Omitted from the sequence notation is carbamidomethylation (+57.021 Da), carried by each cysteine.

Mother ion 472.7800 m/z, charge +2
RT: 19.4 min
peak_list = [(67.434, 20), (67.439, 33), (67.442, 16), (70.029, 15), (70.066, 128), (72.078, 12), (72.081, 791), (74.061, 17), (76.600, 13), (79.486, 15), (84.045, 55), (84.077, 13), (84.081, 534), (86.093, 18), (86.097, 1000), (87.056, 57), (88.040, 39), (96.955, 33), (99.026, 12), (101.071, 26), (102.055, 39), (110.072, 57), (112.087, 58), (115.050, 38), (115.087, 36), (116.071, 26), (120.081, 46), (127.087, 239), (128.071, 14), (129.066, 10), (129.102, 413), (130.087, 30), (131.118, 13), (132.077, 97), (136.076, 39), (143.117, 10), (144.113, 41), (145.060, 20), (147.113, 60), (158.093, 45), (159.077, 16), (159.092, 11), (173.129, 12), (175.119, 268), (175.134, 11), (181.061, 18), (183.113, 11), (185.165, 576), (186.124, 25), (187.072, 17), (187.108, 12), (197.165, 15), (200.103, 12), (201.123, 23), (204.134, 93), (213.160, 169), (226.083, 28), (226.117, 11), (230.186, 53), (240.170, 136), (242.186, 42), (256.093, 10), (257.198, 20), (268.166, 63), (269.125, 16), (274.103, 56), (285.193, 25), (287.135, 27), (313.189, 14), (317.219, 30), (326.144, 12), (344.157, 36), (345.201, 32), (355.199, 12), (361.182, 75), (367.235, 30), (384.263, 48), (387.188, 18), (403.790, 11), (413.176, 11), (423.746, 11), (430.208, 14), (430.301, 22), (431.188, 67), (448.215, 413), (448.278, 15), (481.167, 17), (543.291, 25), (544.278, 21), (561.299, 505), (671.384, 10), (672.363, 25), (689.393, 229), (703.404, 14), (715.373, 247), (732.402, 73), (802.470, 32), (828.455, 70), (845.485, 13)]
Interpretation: VLK(+43.01)ISGER
Confidence: 80%
Competing matches: (+43.01)-VLKISGER (prob. 10%)
The fragments leave the site open.
Fragment assignments (top candidate):
imm(L/I)	86.10
imm(V)	72.08
a2	185.17
y5	561.30
y4	448.22
y1	175.12
y6-NH3	715.37
b2	213.16
b4-H2O++	240.17
y3	361.18
y6	732.40
y7-NH3	828.46
y4-NH3	431.19
imm(R-NH3)	112.09
SGE internal	274.10
imm(E-H2O)	84.05
b3	384.26
y1-NH3	158.09
imm(E)	102.06
y3-NH3	344.16
b3-NH3	367.24
y2-NH3	287.14
y5-H2O	543.29
LK(+43.01) internal	285.19
IS internal	201.12
y5-NH3	544.28
SG internal	145.06
LK(+43.01)-CO internal	257.20
ISGE internal	387.19
GE internal	187.07
GE-CO internal	159.08
y4-H2O	430.21
y7	845.49
IS-CO internal	173.13
IS-H2O internal	183.11
SGE-H2O internal	256.09

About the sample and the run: Proteolytic enzyme: trypsin. The fragments were produced by HCD.